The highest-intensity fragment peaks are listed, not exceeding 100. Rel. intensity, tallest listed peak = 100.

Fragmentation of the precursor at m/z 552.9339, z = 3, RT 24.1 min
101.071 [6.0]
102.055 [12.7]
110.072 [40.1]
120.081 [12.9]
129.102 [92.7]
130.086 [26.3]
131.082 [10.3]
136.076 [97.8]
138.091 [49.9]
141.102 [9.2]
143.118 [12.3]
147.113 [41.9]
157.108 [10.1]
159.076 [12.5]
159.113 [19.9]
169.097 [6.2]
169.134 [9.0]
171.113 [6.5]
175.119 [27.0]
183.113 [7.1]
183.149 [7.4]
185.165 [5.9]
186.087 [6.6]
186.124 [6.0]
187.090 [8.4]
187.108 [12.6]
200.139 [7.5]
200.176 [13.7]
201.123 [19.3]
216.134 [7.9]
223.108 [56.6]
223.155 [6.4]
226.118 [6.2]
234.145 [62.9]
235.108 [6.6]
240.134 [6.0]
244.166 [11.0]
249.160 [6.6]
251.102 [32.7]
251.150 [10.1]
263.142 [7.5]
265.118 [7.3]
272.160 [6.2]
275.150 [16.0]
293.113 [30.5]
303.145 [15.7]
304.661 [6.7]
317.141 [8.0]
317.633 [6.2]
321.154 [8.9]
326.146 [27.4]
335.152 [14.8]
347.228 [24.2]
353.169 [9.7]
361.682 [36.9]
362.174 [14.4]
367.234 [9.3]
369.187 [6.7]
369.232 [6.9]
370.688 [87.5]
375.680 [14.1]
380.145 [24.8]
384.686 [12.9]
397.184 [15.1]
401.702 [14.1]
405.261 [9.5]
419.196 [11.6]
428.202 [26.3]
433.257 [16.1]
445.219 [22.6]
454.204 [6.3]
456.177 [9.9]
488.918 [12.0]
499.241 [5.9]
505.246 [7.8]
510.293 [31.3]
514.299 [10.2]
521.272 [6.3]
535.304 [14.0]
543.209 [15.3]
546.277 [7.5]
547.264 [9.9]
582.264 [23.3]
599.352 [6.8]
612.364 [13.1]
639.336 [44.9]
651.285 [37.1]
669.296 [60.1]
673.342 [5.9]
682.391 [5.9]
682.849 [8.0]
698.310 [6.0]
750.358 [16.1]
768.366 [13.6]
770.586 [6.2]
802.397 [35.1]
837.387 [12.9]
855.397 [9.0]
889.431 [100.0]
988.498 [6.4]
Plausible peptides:
1) ASTHGQSVSYEYISK (confidence 99%)
PTMs: none | Precursor error: +0.5 ppm | Intensity explained: 67% | Cleavages seen: 12 of 14 | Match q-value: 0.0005 | Species: Bacillus subtilis | Measured neutral mass: 1655.780 Da | Order not fixed by the main ion series: A1-S2, T3-H4
Ion assignments: 889.43: y7; 136.08: imm. Y; 129.10: y1-H2O; 234.15: y2; 669.30: b7; 223.11: internal SY-CO; 639.34: y5; 147.11: y1; 110.07: imm. H; 651.29: b7-H2O; 802.40: y6; 251.10: internal SY; 510.29: y4; 293.11: internal YE; 326.15: b7-H2O(2+); 130.09: y1-NH3; 428.20: b9(2+); 380.15: internal SYE; 347.23: y3; 582.26: b6; 445.22: y7(2+); 159.11: internal SV-CO; 201.12: internal IS; 750.36: b8-H2O; 543.21: internal SYEY; 397.18: b4; 335.15: b7(2+); 401.70: y6(2+); 375.68: b8-H2O(2+); 768.37: b8; 384.69: b8(2+); 837.39: b9-H2O; 102.06: imm. E; 187.11: internal SV; 159.08: b2; 419.20: b9-H2O(2+); 131.08: a2; 456.18: internal YEY; 547.26: prec-NH3(3+); 855.40: b9; 216.13: y2-H2O; 265.12: internal YE-CO; 183.11: internal IS-H2O; 369.19: a4; 186.09: internal GQ; 988.50: y8; 454.20: b5; 169.10: internal SV-H2O; 101.07: imm. Q

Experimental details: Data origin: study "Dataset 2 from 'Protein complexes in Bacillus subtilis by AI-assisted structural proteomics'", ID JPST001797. The biological source of the sample is Bacillus subtilis subsp. subtilis str. 168. Conditions of this sample: strain: 168; material: cell debris (insoluble fraction); treatment: in-cell crosslinking with DSSO; fraction: SCX 14. The protease here was trypsin. Instrument used: Q Exactive HF.